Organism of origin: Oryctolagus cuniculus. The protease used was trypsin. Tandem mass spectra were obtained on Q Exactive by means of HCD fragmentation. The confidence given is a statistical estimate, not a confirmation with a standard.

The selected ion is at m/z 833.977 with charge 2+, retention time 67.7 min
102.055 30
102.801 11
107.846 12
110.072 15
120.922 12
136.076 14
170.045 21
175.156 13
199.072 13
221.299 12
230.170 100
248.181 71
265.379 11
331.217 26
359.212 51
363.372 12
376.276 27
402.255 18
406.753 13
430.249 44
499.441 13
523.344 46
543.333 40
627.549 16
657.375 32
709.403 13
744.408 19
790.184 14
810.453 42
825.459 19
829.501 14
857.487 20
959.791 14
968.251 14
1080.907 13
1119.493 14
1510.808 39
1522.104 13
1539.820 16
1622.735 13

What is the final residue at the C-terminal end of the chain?
Lysine (K).

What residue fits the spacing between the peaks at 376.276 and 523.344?
Observed difference: 147.068. Matching residue: phenylalanine (F). Residue mass: 147.068.

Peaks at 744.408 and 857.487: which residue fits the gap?
Observed 113.079, residue mass 113.084, matched to leucine or isoleucine (L/I).

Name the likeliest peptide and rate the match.
(+229.16)-EALNSLTGEFK(+229.16)
P(correct): 0.99

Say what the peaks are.
102.06 is imm(E), 230.17 is tag ion, 331.22 is a(1), 359.21 is b(1), 376.28 is y(1), 402.26 is a(2), 430.25 is b(2), 523.34 is y(2), 543.33 is b(3), 657.38 is b(4), 709.40 is y(4), 744.41 is b(5), 810.45 is y(5), 825.46 is parent-NH3(2+), 829.50 is a(6), 857.49 is b(6)

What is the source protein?
Creatine kinase M-type (CKM, P00563), residues 160 to 170.

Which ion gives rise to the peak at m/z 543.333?
The signal at m/z 543.333 is annotated b(3): the first 3 residues (EAL), charge 1+.

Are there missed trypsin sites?
No missed cleavages.

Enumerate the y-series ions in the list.
y1, y2, y4 and y5.